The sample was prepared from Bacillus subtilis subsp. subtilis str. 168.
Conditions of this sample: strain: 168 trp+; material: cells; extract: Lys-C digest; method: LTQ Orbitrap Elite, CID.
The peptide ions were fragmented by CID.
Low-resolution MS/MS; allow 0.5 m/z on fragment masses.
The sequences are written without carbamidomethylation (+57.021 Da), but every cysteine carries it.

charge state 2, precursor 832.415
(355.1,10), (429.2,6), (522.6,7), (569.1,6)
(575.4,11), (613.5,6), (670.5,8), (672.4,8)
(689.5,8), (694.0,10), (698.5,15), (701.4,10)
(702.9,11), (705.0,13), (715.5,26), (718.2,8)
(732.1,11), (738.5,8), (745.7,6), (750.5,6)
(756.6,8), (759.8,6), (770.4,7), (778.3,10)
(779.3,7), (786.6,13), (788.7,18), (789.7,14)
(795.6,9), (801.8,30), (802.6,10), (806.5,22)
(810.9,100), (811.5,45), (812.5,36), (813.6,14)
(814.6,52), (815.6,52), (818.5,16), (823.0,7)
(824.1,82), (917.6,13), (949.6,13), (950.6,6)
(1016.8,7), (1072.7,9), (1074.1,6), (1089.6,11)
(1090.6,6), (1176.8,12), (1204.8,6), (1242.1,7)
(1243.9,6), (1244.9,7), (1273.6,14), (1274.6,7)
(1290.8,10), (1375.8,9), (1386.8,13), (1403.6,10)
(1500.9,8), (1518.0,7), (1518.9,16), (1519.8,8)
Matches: {"[Carbamyl]-RLCLENPYSNLNK": "50%", "none of these": "50%"}
Labelled peaks: 575.4 y5; 738.5 y6; 949.6 y8; 715.5 b5; 1089.6 b8; 1290.8 b10; 1518.0 b12; 818.5 y7-NH3; 698.5 b5-NH3; 811.5 b6-H2O; 1072.7 b8-NH3; 1273.6 b10-NH3; 1386.8 b11-NH3; 1375.8 a11; 950.6 y8 M+1; 1090.6 b8 M+1; 1274.6 b10-NH3 M+1